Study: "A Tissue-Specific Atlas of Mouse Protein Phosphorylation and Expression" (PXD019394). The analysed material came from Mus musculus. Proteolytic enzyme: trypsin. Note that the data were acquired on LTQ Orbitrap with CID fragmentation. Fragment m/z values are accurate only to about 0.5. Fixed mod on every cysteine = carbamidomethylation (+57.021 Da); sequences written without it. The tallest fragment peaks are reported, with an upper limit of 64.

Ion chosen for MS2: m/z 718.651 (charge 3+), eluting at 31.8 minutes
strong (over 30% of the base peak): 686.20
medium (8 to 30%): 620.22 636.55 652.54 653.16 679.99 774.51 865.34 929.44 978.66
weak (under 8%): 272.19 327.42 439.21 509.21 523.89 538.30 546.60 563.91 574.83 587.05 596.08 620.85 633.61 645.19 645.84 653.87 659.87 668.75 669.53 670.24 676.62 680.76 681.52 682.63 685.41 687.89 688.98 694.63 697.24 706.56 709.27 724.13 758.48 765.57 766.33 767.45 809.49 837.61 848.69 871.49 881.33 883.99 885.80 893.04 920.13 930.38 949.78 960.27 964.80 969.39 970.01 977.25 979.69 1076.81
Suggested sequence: TPPSGS(ph)PSRDQVVGGNVS(ph)PR
How sure: 75%
Also possible: TPPS(ph)GSPSRDQVVGGNVS(ph)PR, probability 15%
Protein match: Zinc finger protein 318 (Znf318, Q99PP2) | Position in protein: 2189-2208 | Taxon: Mus musculus
Fragment ions, assuming the first: y2 at 272.19; b6-H3PO4 at 509.21; y18-H3PO4^3+ or y17^3+ at 620.22; b12-H2O^2+ at 636.55; y12^2+ at 682.63; precursor-H3PO4^3+ at 686.20; y7 at 766.33; y8-H3PO4 at 767.45; y14^2+ at 774.51; y8 at 865.34; b18-H3PO4^2+ at 893.04; b9-H2O or y18-H3PO4^2+ at 929.44; y18^2+ at 978.66